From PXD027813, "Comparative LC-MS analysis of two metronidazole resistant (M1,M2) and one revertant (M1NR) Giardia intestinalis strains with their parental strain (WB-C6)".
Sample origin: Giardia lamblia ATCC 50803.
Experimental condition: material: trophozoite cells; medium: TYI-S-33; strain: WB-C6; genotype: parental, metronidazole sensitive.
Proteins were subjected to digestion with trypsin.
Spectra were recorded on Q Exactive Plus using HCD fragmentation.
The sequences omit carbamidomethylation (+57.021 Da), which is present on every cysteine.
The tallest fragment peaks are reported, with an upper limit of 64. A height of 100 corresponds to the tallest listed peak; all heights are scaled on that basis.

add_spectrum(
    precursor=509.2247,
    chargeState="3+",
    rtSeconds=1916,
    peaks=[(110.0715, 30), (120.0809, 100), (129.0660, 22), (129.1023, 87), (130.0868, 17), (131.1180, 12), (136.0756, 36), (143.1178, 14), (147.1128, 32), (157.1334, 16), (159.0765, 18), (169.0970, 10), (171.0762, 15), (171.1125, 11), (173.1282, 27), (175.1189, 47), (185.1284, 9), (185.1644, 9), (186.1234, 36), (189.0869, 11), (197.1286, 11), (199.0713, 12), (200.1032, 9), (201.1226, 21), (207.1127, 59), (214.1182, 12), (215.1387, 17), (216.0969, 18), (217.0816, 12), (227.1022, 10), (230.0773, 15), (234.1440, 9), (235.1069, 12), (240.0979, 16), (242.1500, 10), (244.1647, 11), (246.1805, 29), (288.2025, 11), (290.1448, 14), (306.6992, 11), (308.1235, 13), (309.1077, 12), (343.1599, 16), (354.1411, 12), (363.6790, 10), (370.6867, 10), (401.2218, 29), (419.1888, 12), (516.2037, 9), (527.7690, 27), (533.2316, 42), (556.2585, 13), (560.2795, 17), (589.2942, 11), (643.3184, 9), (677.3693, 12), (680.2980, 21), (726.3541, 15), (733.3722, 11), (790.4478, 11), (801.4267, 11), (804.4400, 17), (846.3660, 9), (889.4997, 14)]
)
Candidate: IKECEDAFNEDR, 90%
PTMs: only the fixed ones; Calculated monoisotopic mass: 1524.6515 Da; Precursor mass error: +0.5 ppm; Matched intensity: 21%; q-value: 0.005; From protein: Sperm tail domain-containing protein (GL50803_0016237, A8BRG3); Organism: Giardia intestinalis
Peaks accounted for:
  175.1189 y1
  290.1448 y2
  419.1888 y3
  533.2316 y4
  680.2980 y5
  846.3660 b7
  516.2037 y4-NH3
  120.0809 imm(F)